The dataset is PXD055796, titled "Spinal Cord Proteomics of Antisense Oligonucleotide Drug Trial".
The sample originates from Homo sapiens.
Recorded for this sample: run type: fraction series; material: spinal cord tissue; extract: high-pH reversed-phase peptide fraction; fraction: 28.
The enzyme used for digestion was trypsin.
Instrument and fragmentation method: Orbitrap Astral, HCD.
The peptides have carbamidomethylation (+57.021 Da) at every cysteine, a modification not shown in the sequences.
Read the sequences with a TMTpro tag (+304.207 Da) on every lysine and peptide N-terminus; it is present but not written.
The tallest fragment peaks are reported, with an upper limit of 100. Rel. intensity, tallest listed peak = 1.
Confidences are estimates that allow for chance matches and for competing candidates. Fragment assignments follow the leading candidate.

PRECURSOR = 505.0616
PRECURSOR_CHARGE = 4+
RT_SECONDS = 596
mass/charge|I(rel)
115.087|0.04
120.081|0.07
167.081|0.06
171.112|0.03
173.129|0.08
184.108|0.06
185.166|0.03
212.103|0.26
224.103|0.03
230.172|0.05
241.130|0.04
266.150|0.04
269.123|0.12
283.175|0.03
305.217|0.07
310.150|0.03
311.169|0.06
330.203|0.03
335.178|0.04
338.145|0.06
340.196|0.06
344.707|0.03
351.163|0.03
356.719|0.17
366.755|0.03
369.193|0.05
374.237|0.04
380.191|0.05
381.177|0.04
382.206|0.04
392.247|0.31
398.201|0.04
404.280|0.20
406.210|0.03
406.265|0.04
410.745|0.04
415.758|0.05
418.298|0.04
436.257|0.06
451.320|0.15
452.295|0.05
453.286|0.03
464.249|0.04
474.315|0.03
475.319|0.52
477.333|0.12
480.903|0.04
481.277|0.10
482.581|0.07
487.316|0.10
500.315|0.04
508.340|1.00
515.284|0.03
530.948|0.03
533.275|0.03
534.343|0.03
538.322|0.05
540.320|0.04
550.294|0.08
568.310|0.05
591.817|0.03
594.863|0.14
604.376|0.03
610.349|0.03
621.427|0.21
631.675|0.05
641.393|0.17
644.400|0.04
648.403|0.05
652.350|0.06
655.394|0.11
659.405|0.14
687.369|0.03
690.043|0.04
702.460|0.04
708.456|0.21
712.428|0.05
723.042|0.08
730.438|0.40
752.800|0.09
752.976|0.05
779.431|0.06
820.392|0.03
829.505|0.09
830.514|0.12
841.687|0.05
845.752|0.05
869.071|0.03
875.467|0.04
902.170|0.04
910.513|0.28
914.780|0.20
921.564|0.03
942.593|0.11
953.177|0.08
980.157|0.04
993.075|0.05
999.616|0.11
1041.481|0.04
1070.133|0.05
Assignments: internal-AV (171.112); internal-PN-CO (184.108); internal-PN (212.103); internal-GPN (269.123); internal-PNV (311.169); internal-LGPN (382.206); internal-PNVS (398.201); b1 (404.280); y1 (451.320); b2 (475.319); y2 (508.340); y8²⁺ (538.322); internal-PNVSIG (568.310); y9²⁺ (594.863); y3 (621.427); b4-H2O (641.393); y10²⁺ (644.400); b4 (659.405); y4 (708.456); b5-H2O (712.428); b5 (730.438); b6 (829.505); y6 (921.564); b7 (942.593); b8 (999.616)
Interpretation: VAPSAVLGPNVSIGK
Estimated confidence: 0.99
Molecular formula: C79[13C]14H159N19[15N]4O25
Theoretical neutral mass: 2016.2229 Da
Precursor error: -2.8 ppm
Bonds covered: 12 of 14
Source protein: Mannose-1-phosphate guanylyltransferase regulatory subunit alpha (GMPPA, Q96IJ6)
Residues: 295-309